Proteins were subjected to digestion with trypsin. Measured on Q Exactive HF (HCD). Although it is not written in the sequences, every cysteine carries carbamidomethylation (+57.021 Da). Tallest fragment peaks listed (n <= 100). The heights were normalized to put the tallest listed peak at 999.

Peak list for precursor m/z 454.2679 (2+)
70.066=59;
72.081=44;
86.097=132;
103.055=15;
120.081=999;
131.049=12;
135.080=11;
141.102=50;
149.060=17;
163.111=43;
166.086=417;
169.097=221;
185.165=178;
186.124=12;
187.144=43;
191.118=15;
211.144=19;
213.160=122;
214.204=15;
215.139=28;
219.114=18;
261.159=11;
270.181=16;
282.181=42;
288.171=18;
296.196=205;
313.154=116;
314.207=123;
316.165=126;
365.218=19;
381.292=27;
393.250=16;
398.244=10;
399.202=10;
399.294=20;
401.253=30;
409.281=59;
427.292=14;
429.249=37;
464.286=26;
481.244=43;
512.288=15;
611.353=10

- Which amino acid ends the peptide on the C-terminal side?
  That is phenylalanine (F).

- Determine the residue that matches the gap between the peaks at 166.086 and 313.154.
  Gap 147.068: phenylalanine (F), residue mass 147.068.

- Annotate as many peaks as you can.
  166.086	y1
313.154	y2
481.244	y4
213.160	b2
314.207	b3
427.292	b4
296.196	b3-H2O
409.281	b4-H2O
185.165	a2
399.294	a4
141.102	internal-PA-CO
169.097	internal-PA
187.144	internal-TI-CO
191.118	internal-AF-CO
211.144	internal-IP
215.139	internal-TI
219.114	internal-AF
282.181	internal-IPA
316.165	internal-PAF
429.249	internal-IPAF
70.066	imm P
72.081	imm V
86.097	imm L/I
120.081	imm F

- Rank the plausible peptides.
  * LVTIPAFF - 98%

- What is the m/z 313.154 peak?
  The peak at m/z 313.154 is the ion y2, which here means the last 2 residues (FF), charge 1+.

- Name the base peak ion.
  m/z 120.081, ion imm F, the immonium ion of phenylalanine.